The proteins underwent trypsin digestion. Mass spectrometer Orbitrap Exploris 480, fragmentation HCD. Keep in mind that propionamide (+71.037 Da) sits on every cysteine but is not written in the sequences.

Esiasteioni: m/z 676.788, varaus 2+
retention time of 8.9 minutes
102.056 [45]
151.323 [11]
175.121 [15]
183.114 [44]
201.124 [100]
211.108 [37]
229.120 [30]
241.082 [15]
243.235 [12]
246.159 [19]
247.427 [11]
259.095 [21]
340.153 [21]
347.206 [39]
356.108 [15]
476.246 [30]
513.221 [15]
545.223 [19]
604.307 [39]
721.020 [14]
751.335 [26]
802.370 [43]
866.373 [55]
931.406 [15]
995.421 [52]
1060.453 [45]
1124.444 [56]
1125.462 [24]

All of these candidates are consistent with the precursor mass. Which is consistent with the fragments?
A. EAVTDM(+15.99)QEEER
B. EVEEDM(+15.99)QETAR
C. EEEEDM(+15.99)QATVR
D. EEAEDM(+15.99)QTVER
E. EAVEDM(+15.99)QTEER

EVEEDM(+15.99)QETAR, listed as B.

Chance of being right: 99%
Interpreted peaks:
* 102.056 = a(1)
* 175.121 = y(1)
* 201.124 = a(2)
* 211.108 = b(2)-H2O
* 229.120 = b(2)
* 241.082 = internal-EE-H2O
* 246.159 = y(2)
* 259.095 = internal-EE
* 340.153 = b(3)-H2O
* 347.206 = y(3)
* 476.246 = y(4)
* 604.307 = y(5)
* 751.335 = y(6)
* 802.370 = y(7)-CH4SO
* 866.373 = y(7)
* 995.421 = y(8)
* 1060.453 = y(9)-CH4SO
* 1124.444 = y(9)